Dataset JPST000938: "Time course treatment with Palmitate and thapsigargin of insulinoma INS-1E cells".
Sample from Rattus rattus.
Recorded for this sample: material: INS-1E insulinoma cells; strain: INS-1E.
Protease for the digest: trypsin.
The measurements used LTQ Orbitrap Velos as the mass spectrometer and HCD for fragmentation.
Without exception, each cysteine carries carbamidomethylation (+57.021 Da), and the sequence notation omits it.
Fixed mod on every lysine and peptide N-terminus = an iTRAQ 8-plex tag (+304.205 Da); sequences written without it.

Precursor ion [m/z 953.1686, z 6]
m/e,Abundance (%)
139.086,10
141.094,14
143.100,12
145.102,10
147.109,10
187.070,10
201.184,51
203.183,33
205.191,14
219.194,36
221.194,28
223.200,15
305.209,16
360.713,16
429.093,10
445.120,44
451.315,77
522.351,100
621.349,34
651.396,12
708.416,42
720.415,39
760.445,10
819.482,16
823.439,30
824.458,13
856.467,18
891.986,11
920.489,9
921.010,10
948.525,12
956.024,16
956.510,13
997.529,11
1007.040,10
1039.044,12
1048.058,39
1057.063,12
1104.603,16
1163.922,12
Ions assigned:
internal-DA	187.070
intact tag	305.209
y1	451.315
y2	522.351
b3	621.349
y3	651.396
y4	708.416
b4	720.415
internal-PETK	760.445
b5	819.482
b10^2+	856.467
b11^2+	891.986
b12^2+	920.489
b6	948.525
b13^2+	956.024
b13^2+ isotope	956.510
b14-18^2+	997.529
b15-18^2+	1048.058
b15^2+	1057.063
b16-18^2+	1104.603
Peptide: TTNVVEESKDAGATTIPETKPEVVKGECNM[Oxidation]ENAENGEAK, 90%
Mods: oxidation on M30; Precursor error: -0.2 ppm; Intensity explained: 57%; Bond coverage: 13 of 38; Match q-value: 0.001; Measured neutral mass: 5712.968 Da